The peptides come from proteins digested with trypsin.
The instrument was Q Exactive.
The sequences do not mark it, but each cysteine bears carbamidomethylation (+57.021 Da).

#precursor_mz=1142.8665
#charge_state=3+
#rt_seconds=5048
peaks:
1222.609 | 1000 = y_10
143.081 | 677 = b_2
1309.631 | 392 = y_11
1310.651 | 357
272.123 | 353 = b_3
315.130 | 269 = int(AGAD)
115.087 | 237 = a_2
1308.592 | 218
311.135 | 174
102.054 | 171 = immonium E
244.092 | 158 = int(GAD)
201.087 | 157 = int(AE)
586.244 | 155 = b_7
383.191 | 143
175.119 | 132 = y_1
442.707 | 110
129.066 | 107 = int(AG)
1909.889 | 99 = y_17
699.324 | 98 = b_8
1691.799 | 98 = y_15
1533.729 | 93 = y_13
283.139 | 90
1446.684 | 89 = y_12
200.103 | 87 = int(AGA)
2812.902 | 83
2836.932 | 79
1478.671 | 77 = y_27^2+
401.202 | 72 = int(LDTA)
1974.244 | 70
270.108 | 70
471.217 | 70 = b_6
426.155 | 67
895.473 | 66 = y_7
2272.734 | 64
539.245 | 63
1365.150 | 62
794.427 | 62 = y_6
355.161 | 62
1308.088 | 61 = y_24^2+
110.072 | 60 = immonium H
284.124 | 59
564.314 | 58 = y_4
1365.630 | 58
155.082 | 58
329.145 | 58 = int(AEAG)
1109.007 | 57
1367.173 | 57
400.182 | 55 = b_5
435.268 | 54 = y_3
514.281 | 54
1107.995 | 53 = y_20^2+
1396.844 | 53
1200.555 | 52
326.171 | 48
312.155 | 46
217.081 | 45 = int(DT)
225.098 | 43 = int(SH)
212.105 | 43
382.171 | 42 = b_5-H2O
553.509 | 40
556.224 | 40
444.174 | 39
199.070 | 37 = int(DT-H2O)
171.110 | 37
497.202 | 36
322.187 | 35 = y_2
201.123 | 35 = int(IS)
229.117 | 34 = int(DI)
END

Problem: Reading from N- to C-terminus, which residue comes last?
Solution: It is arginine (R).

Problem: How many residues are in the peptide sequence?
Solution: The peptide has 33 residues.

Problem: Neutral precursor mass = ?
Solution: First m/z − 1.00728, then × 3: 3425.578 Da.

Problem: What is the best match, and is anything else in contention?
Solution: AAEAGADILDTAISSMSMGTSHSPTETMVEIFR [0.98]

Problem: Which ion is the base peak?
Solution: m/z 1222.609 = y_10; the last 10 residues (PTETMVEIFR), charge 1+.

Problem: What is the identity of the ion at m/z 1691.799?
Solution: m/z 1691.799 is due to y_15, that is, the last 15 residues (GTSHSPTETMVEIFR), charge 1+.

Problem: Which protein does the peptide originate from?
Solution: Oxaloacetate decarboxylase alpha subunit (HMPREF9195_00923, A0AA87TF37, Treponema medium), residues 219 to 251.